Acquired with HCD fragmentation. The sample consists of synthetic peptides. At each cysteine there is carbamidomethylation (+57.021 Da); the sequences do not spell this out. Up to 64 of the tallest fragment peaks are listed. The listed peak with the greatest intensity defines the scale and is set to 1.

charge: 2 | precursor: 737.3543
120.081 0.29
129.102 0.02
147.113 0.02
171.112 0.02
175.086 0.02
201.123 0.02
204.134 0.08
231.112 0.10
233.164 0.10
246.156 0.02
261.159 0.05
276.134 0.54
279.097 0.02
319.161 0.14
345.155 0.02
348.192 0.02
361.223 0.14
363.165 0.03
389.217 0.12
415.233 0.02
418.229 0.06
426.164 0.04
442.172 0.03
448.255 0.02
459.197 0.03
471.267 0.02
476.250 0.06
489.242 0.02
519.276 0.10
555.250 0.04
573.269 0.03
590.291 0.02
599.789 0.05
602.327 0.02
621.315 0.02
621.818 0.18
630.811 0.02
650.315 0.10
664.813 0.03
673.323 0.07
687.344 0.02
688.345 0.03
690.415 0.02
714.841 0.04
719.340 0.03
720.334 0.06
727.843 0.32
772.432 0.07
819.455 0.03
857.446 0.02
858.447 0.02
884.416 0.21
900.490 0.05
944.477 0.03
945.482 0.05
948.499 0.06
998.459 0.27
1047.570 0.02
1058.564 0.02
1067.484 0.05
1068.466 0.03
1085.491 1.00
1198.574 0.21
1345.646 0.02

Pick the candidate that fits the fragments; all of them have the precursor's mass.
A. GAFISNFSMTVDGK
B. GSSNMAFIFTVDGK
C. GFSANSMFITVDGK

A = GAFISNFSMTVDGK. Matches among the b and y ions: 17 for A, 6 for B and 6 for C.

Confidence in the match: near certain
Assigned peaks:
1085.49  y(10)
276.13  b(3)
120.08  immonium F
998.46  y(9)
884.42  y(8)
1198.57  y(11)
319.16  y(3)
361.22  a(4)
389.22  b(4)
519.28  y(5)
233.16  FI-CO internal
650.32  y(6)
204.13  y(2)
673.32  y(12)++
418.23  y(4)
476.25  b(5)
720.33  b(7)-NH3
1067.48  y(10)-H2O
599.79  y(11)++
261.16  FI internal
664.81  y(12)-NH3++
573.27  b(6)-NH3
1068.47  y(10)-NH3
448.26  a(5)
1345.65  y(12)
590.29  b(6)
201.12  IS internal
147.11  y(1)
348.19  FIS internal
129.10  y(1)-H2O